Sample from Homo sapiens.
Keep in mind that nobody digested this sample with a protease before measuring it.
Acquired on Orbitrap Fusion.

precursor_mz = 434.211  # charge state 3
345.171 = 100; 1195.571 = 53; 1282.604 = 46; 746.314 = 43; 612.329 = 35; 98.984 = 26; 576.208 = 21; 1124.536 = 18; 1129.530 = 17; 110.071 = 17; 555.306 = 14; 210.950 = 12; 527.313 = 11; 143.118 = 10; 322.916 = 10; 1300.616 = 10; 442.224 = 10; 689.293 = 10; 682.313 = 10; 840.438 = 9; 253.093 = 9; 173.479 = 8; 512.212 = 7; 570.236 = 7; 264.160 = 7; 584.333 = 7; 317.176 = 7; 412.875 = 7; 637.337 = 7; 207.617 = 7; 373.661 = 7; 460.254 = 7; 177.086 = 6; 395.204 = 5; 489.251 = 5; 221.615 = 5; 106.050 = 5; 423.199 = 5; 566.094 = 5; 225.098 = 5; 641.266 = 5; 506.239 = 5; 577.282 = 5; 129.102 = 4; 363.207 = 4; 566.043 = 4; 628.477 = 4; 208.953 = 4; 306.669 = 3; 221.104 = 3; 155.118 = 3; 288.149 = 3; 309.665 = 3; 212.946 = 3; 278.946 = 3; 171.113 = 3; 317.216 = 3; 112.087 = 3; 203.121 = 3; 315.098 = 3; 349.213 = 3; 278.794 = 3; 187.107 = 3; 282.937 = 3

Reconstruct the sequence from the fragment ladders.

The precursor ion (m/z 434.211, charge 3+) has a neutral mass of 1299.611 Da.

y ladder as read from the C-terminus, with water plus a proton (19.018) as the base:
y1 106.050: +87.032 = S
y2 177.086: +71.036 = A
y 576.208: +399.122 = an open gap
y 689.293: +113.085 = L/I
y 746.314: +57.021 = G
The whole peptide (MH+) lies 554.30 above the last y ion, matching an open gap

b ladder, read from the N-terminal end, beginning with a proton (1.007):
b2 288.149: +287.142 = maybe M + R, or T + W; order not shown
b3 345.171: +57.022 = G
b4 442.224: +97.053 = P
b5 555.306: +113.082 = L/I
b6 612.329: +57.023 = G
b8 840.438: +228.109 = maybe D + L/I, or E + V, or M + P; order not shown
b10 1124.536: +284.098 = maybe H + M(+15.99); order not shown
b11 1195.571: +71.035 = A
The last b ion falls 87.04 short of MH+ minus water, which corresponds to S

Given the precursor mass, the b ion at 840.438 and the y ion at 576.208 break bonds that are 115.02 apart: D

What the steps support is [gap 287.142]GPLGLD[gap 284.098]AS; they leave the rest open. L stands for leucine or isoleucine, which have the same mass.

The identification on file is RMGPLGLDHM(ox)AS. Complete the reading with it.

The gap of 287.142 is RM, calculated 287.142.
The gap of 284.098 is HM(ox), calculated 284.094.
The peptide's calculated mass is 1299.606 Da.

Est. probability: 99%
What each peak is: 106.05 [y1] | 177.09 [y2] | 576.21 [y5] | 689.29 [y6] | 746.31 [y7] | 373.66 [y7^2] | 288.15 [b2] | 345.17 [b3] | 442.22 [b4] | 221.62 [b4^2] | 555.31 [b5] | 612.33 [b6] | 306.67 [b6^2] | 363.21 [b7^2] | 840.44 [b8] | 489.25 [b9^2] | 1124.54 [b10] | 1195.57 [b11] | 512.21 [y5-64] | 682.31 [y7-64] | 317.18 [a3] | 527.31 [a5] | 584.33 [a6] | 412.88 [precursor-64^3] | 1300.62 [precursor] | 143.12 [int. LG-28] | 171.11 [int. LG] | 225.10 [int. DH-28] | 253.09 [int. DH] | 423.20 [int. GLDH] | 110.07 [imm(H)] | 112.09 [imm(R-17)]